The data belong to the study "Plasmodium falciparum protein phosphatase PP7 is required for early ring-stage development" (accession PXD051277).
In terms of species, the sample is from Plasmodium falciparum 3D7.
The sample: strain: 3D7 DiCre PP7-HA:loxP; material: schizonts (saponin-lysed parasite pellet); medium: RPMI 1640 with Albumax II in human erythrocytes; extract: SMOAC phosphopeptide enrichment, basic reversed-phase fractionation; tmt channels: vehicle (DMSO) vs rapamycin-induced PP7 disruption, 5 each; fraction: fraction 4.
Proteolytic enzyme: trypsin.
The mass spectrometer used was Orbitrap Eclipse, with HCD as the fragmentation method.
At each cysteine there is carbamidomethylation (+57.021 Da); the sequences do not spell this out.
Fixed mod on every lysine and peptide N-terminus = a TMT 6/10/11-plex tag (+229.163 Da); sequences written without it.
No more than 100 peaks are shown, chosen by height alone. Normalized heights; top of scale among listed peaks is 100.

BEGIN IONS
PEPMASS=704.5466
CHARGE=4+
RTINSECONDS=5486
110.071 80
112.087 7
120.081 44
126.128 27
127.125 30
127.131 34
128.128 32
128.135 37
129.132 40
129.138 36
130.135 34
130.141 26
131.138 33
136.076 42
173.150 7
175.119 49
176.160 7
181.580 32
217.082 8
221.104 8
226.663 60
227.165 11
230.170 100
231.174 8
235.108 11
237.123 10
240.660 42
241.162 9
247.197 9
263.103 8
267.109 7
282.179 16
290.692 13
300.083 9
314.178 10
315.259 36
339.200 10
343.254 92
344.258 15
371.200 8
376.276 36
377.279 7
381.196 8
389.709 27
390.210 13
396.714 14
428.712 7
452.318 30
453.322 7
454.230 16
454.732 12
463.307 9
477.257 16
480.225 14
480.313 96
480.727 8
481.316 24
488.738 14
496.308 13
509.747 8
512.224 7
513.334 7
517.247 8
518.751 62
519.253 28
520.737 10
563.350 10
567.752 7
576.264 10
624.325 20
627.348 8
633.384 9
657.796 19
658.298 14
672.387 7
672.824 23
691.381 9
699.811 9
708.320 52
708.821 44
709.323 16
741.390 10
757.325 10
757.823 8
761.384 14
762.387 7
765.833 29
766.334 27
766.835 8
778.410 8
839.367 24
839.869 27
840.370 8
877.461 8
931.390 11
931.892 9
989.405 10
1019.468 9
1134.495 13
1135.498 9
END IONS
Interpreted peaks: y1 (175.119) | y5 (778.410) | y5++ (389.709) | y6++ (454.230) | y7++ (518.751) | y8++ (576.264) | y9++ (657.796) | y10++ (708.320) | y11++ (765.833) | y12++ (839.367) | b1 (343.254) | b2 (480.313) | b2++ (240.660) | b3 (627.348) | b3++ (314.178) | b4 (741.390) | b4++ (371.200) | b5++ (428.712) | y3-NH3 (477.257) | y4-NH3 (624.325) | y5-NH3 (761.384) | y5-NH3++ (381.196) | y7-NH3 (1019.468) | y7-H2O++ (509.747) | y8-NH3 (1134.495) | y8-NH3++ (567.752) | y10-NH3++ (699.811) | y11-NH3++ (757.325) | y14-H3PO4++ (931.390) | b3-CH4SO (563.350) | b7-H3PO4++ (520.737) | a1 (315.259) | a2 (452.318) | DT internal (217.082) | DF-CO internal (235.108) | DF internal (263.103) | EH internal (267.109) | imm H (110.071) | imm R-NH3 (112.087) | imm F (120.081) | imm Y (136.076) | intact tag (230.170) | reporter ion (126.128) | reporter ion (127.125) | reporter ion (127.131) | reporter ion (128.128) | reporter ion (128.135) | reporter ion (129.132) | reporter ion (129.138) | reporter ion (130.135) | reporter ion (130.141) | reporter ion (131.138) | intact tag isotope (231.174) | b2++ isotope (241.162) | b1 isotope (344.258) | y5++ isotope (390.210) | a2 isotope (453.322) | y6++ isotope (454.732) | b2 isotope (481.316) | y7++ isotope (519.253) | y9++ isotope (658.298) | y10++ isotope (708.821) | y10++ 2nd isotope (709.323) | y11-NH3++ isotope (757.823) | y5-NH3 isotope (762.387) | y11++ isotope (766.334) | y11++ 2nd isotope (766.835) | y12++ isotope (839.869) | y12++ 2nd isotope (840.370) | y14-H3PO4++ isotope (931.892) | y8-NH3 isotope (1135.498)
Putative peptide: LHM(+15.99)NDS(+79.97)DFDTYDEEHFYRR
Chance of being right: 0.99
Other contenders: -
Modified residues: oxidation on M3 and phosphorylation on S6 | Precursor mass error: -0.4 ppm | Matched intensity: 81% | Bonds covered: 14 of 18 | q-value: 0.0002 | From protein: Tripartite motif protein, putative (PF3D7_1307900, Q8IEN6) | Species: Plasmodium falciparum | Observed mass: 2814.157 Da | Order taken from the database: S6-D7, H15-R18